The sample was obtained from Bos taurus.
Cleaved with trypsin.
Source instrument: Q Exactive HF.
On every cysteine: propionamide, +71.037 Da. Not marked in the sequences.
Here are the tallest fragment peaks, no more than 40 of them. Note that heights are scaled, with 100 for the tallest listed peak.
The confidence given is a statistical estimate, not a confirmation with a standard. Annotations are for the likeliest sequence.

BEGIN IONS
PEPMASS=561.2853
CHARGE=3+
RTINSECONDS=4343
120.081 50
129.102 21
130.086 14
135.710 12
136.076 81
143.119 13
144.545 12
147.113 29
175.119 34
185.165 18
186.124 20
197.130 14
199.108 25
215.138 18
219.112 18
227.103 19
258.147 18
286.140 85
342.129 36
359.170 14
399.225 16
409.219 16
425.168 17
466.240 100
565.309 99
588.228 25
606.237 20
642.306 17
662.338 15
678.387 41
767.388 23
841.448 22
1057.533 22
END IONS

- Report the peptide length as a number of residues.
  Residues: 15.

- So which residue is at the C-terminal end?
  R (arginine).

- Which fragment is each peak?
  y1 175.119; y3 409.219; y4 466.240; y5 565.309; y6 678.387; y7 841.448; y9 1057.533; y11++ 642.306; b3 286.140; b4 399.225; a3 258.147; PE-CO internal 199.108; PE internal 227.103; PED internal 342.129; PEDTY internal 606.237; immonium Y 136.076

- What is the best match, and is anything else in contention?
  DGLLPEDTYIVGYAR
P(correct): 99%

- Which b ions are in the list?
  b3 and b4.

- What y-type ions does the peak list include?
  y1, y3, y4, y5, y6, y7, y9 and y11.

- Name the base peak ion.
  The peak at m/z 466.240 is the ion y4, which here means the last 4 residues (GYAR), charge 1+.